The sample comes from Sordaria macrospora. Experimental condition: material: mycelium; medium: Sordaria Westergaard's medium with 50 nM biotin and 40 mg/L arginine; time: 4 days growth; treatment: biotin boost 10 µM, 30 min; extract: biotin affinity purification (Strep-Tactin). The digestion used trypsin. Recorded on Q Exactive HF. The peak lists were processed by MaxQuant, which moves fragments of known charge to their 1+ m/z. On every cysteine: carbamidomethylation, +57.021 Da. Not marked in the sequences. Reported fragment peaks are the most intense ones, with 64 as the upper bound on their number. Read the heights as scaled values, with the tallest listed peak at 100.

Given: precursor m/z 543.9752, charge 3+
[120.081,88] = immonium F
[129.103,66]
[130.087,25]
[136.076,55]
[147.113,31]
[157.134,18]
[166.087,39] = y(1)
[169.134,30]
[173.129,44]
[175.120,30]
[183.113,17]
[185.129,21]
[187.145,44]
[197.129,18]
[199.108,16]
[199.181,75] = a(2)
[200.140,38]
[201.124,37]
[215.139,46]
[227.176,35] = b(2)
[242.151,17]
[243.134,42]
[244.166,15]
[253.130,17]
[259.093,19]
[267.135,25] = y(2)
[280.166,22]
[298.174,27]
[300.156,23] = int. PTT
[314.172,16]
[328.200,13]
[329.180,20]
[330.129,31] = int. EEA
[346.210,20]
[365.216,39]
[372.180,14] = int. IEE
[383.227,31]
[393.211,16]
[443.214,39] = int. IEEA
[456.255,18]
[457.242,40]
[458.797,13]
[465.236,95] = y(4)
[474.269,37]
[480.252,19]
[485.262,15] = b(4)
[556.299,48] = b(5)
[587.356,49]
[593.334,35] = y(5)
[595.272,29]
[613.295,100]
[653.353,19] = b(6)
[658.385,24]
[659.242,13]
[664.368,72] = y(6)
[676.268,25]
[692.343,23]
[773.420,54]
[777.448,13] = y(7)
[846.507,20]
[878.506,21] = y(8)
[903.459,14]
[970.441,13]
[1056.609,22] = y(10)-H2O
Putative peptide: IIEEAPVTIAKPTTF
Estimated probability: 0.99
Molecular formula: C76H124N16O23 | Theoretical neutral mass: 1628.9025 Da | Error: +0.8 ppm | Matched intensity: 35% | Cleavages seen: 11 of 14 | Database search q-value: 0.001 | Protein: Biotin carboxylase (SMACR_09567, A0A8S8ZG96) | Species: Sordaria macrospora | Cleavage: one end was not made by the enzyme | Residues whose order the peaks leave open: P12-T13